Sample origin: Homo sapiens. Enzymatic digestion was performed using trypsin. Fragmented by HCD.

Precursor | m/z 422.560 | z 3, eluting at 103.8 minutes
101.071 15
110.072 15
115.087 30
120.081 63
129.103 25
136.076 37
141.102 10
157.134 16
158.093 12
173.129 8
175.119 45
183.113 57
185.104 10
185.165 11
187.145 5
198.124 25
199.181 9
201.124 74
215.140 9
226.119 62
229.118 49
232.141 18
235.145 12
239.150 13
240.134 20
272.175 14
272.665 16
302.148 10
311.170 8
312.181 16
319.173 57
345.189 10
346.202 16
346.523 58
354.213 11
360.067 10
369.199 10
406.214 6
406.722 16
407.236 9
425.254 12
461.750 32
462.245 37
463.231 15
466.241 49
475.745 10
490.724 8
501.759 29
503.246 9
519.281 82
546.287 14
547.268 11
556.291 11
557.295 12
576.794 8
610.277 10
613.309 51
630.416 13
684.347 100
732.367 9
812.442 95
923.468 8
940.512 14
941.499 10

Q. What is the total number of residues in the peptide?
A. 11 residues long.

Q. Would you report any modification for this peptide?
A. None to report.

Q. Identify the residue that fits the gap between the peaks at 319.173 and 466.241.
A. Subtraction gives 147.068, which matches the residue mass of phenylalanine (F) (147.068).

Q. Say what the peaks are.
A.
175.12	y1
232.14	y2
319.17	y3
466.24	y4
613.31	y5
684.35	y6
812.44	y7
406.72	y7^2
519.28	y9^2
346.52	y9^3
576.79	y10^2
229.12	b2
158.09	y1-NH3
302.15	y3-NH3
923.47	y8-NH3
461.75	y8-H2O^2
462.25	y8-NH3^2
201.12	a2
198.12	internal PQ-CO
226.12	internal PQ
354.21	internal PQK
425.25	internal PQKA
101.07	immonium Q
120.08	immonium F

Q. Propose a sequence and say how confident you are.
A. LDPQKAFFSGR [confident, 99%]